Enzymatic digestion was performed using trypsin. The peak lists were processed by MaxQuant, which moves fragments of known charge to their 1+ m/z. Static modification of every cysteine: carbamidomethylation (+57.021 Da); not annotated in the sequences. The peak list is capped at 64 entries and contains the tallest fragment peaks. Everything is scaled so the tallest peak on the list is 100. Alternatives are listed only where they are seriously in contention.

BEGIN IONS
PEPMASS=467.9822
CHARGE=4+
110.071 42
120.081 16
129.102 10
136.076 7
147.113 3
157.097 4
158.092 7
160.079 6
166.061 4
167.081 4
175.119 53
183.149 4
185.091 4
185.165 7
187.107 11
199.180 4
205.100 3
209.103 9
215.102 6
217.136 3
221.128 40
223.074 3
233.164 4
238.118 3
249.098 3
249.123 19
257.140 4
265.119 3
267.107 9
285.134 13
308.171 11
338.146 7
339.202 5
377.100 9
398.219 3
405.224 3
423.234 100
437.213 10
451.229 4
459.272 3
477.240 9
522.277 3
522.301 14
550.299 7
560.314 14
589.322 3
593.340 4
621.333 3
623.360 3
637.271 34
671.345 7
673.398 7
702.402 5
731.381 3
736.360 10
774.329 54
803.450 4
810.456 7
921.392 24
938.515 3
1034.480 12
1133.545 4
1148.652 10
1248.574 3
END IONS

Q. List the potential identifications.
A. VAHELADVLFHCSQSR, probability 99%

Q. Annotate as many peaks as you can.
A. 110.071 is imm. H | 120.081 is imm. F | 158.092 is y1-17 | 175.119 is y1 | 187.107 is internal DV-28 | 209.103 is internal AH | 215.102 is internal DV | 249.098 is internal HE-18 | 257.140 is internal FH-28 | 267.107 is internal HE | 285.134 is internal FH | 308.171 is b3 | 338.146 is internal AHE | 398.219 is internal LFH | 437.213 is b4 | 451.229 is internal AHEL | 477.240 is y4 | 522.301 is a5 | 550.299 is b5 | 593.340 is a6 | 621.333 is b6 | 637.271 is y5 | 736.360 is b7 | 774.329 is y6 | 921.392 is y7 | 1034.480 is y8 | 1133.545 is y9 | 1248.574 is y10

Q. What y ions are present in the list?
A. y1, y4, y5, y6, y7, y8, y9 and y10.